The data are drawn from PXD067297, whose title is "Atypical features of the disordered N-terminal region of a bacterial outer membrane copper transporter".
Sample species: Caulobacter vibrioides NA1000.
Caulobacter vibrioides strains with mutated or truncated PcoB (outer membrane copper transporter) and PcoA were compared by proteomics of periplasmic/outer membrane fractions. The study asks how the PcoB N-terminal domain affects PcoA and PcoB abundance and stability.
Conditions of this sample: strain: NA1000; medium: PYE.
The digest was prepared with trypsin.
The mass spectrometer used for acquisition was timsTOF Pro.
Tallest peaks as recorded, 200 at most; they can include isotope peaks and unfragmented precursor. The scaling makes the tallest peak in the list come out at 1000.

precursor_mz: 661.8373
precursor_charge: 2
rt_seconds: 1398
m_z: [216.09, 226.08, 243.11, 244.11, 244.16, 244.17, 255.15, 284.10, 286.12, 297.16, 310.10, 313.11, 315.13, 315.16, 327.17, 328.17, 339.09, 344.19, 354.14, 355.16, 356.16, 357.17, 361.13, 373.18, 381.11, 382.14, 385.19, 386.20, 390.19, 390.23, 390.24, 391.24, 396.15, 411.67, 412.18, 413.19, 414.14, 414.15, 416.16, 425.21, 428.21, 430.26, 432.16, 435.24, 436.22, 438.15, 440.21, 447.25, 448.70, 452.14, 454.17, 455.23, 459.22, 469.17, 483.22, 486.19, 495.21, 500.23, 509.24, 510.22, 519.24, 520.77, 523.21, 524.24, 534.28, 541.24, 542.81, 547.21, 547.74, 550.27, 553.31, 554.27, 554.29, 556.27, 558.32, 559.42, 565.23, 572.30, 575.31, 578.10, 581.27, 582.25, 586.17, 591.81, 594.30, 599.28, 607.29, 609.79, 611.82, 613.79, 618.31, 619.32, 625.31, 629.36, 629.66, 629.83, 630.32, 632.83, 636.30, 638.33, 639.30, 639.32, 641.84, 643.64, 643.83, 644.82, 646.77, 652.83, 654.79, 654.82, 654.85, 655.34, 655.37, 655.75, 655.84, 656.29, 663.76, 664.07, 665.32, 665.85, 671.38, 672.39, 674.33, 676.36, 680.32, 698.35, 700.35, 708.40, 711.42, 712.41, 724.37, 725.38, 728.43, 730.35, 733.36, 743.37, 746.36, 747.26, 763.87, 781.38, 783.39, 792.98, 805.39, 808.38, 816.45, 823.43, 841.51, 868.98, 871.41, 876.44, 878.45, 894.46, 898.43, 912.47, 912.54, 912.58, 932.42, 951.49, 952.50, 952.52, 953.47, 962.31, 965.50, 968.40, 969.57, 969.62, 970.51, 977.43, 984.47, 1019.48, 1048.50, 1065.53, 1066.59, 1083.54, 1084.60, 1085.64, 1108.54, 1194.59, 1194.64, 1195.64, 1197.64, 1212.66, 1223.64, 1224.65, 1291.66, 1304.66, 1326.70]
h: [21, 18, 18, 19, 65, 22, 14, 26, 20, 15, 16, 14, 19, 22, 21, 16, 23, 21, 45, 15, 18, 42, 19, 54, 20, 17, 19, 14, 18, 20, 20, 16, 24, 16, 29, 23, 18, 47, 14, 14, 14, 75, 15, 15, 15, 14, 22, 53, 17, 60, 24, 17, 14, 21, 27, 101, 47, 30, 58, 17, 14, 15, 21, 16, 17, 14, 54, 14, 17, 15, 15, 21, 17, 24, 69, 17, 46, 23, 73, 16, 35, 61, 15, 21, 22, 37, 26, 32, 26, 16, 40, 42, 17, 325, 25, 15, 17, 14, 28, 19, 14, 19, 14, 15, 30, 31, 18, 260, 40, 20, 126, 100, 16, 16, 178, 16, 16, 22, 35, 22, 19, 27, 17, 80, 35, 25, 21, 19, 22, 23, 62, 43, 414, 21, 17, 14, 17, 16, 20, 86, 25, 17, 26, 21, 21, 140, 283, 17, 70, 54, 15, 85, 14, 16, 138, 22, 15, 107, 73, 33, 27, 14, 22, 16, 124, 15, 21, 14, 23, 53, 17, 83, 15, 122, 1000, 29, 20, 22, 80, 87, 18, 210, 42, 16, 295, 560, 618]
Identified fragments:
- b2, 216.09
- b4-17, 355.16
- y4, 390.24
- b5-17, 412.18
- y5, 447.25
- b6-17, 483.22
- y12^2+, 554.29
- y6, 575.31
- parent-18^2+, 652.83
- y7, 676.36
- b8-18, 730.35
- y8, 823.43
- b9, 876.44
- y9, 894.46
- y10, 951.49
- y10 M+1, 952.50
- y13, 1194.59
Top hit: QSGVGAFTQGGVSK (90%)
Calculated monoisotopic mass: 1321.6626 Da | Explained intensity: 11% | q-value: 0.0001 | Protein: Outer membrane protein oprM (CCNA_03299, A0A0H3CB93) | Taxon: Caulobacter vibrioides